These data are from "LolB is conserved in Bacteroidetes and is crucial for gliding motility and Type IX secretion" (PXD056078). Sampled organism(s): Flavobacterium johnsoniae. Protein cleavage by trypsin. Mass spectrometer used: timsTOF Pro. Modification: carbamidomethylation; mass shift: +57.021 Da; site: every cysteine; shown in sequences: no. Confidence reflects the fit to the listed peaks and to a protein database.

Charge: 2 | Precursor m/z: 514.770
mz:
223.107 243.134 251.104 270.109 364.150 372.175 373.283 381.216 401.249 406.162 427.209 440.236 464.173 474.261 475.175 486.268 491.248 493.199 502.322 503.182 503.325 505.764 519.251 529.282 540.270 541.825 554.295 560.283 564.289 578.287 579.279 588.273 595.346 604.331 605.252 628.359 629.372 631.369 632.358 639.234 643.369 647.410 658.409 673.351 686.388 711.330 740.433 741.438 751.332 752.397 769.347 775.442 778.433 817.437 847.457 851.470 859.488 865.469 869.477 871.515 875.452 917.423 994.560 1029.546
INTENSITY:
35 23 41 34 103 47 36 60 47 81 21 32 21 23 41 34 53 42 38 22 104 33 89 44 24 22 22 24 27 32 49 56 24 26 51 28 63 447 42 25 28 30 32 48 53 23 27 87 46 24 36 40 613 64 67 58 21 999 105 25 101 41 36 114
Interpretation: YSFQ[+0.9840]ELIK
Estimated confidence: high
Close rivals: n/a
PTMs: deamidation on Q4 | Formula: C49H73N9O15 | Theoretical neutral mass: 1027.5226 Da | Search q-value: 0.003 | Precursor neutral mass: 1027.525 Da | Order not fixed by the main ion series: I7-K8
Fragment ions: 373.283 [y3+] | 502.322 [y4+] | 631.369 [y5+] | 778.433 [y6+] | 865.469 [y7+] | 251.104 [b2+] | 769.347 [b6+] | 847.457 [y7-H2O+] | 639.234 [b5-NH3+] | 751.332 [b6-H2O+] | 223.107 [a2+] | 505.764 [parent-H2O++] | 243.134 [int(EL)] | 364.150 [int(SFQ[+0.9840])] | 406.162 [int(FQ[+0.9840]E)] | 493.199 [int(SFQ[+0.9840]E)] | 519.251 [int(FQ[+0.9840]EL)]